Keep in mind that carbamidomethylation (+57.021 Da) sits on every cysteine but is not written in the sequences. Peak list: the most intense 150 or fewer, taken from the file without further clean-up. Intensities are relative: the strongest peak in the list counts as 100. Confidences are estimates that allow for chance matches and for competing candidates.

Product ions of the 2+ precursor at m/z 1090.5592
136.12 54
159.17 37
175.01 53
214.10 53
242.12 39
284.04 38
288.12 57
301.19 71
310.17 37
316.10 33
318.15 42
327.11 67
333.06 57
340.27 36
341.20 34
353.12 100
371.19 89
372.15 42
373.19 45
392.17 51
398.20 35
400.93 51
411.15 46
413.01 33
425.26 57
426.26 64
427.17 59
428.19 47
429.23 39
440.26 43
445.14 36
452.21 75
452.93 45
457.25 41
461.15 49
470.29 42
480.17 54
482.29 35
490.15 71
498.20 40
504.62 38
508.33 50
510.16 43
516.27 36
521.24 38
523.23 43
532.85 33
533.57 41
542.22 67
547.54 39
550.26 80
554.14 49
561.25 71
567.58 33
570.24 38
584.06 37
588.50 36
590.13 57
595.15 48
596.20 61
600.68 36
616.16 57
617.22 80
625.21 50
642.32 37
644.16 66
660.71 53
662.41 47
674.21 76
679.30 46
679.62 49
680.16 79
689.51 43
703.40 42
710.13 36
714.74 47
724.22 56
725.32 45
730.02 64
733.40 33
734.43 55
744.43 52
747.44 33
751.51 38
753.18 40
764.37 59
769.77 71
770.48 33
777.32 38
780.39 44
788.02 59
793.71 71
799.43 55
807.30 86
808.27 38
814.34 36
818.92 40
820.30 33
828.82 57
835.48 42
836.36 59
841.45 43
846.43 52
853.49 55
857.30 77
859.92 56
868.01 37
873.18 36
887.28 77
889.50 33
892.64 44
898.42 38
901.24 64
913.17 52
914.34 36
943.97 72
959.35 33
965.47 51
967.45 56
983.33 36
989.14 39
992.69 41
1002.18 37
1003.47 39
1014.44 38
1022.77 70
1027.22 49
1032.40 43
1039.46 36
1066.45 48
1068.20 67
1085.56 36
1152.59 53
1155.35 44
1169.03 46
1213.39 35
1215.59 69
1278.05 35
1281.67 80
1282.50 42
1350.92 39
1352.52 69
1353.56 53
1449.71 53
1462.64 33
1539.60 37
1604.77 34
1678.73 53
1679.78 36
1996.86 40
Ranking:
  SLSTIVNIAGEELEYLDWK - 0.90
Molecular formula: C99H154N22O33
Theoretical neutral mass: 2179.1049 Da
Explained intensity: 10%
Cleavages seen: 9 of 18
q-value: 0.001
Protein match: LOG family protein (Tery_0447, Q119B8)
Observed mass: 2179.104 Da
Peak annotations: 136.12 is Y immonium, 159.17 is W immonium, 288.12 is b3, 333.06 is y2, 561.25 is y4, 724.22 is y5, 853.49 is y6, 1085.56 is b11, 1281.67 is y10, 1282.50 is y10 isotope, 1352.52 is y11, 1353.56 is y11 isotope, 1678.73 is y14, 1679.78 is y14 isotope

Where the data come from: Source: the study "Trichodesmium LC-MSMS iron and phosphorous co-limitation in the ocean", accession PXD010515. Origin (species): Trichodesmium erythraeum IMS101. The sample: strain: IMS101. Proteolytic enzyme: trypsin. Instrument: Orbitrap Fusion. Fragments were measured at unit resolution, so match them within 0.5 m/z.